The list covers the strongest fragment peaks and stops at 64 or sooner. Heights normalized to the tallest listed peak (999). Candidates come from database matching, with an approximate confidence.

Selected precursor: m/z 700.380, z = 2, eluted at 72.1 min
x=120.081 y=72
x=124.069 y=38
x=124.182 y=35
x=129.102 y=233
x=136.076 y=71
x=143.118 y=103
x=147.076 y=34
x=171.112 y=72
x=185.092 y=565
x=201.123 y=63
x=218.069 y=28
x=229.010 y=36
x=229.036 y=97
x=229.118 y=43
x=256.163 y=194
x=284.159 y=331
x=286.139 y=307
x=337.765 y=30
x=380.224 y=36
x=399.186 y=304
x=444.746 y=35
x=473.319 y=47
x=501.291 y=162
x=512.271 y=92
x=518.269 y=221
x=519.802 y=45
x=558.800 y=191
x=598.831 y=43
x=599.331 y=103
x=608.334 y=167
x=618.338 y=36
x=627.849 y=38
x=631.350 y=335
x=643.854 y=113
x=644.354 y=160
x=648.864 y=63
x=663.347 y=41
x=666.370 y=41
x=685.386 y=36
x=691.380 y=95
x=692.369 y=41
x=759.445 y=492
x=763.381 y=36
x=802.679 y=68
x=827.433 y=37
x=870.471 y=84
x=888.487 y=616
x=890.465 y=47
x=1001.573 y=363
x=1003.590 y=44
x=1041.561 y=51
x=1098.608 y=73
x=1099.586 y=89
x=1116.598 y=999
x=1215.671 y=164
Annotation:
y2 +AG 147.08
y6 518.27
y7 +L 631.35
y8 +K 759.45
y8^2 380.22
y9 +E 888.49
y9^2 444.75
y10 +L 1001.57
y10^2 501.29
y11 +D 1116.60
y11^2 558.80
y12 +V 1215.67
y12^2 608.33
y13^2 +A 643.85
b2 +[Acetyl]-AA 185.09
b3 +V 284.16
b4 +D 399.19
b5 +L 512.27
b9^2 519.80
b11^2 +AS 598.83
y9-H2O 870.47
y11-NH3 1099.59
y12-H2O^2 599.33
b12-H2O^2 618.34
a3 256.16
precursor-H2O^2 691.38
int. AV-CO 143.12
int. AV 171.11
int. DL-CO 201.12
int. DL 229.12
int. AVD 286.14
y13^2 iso1 644.35
Putative peptide: [Acetyl]-AAVDLEKLRASGAG - 0.99
Chemical formula: C59H102N18O21
Monoisotopic mass: 1398.7467 Da
Explained intensity: 84%
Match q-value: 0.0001
From protein: ATP-dependent 6-phosphofructokinase, liver type (PFKL, P17858)
Location: 2-15
Taxon: Homo sapiens
Precursor neutral mass: 1398.745 Da
Order not shown by the fragments: A10-S11, A13-G14

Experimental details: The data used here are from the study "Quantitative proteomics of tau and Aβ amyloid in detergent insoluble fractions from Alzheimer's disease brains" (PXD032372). The material is from Homo sapiens. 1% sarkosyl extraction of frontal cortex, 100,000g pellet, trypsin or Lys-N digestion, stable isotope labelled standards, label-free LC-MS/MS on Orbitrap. Sample conditions: material: frontal cortex; clinical group: Alzheimer's disease. The digestion used Lys-N. Precursors were fragmented using HCD; instrument: Orbitrap Eclipse.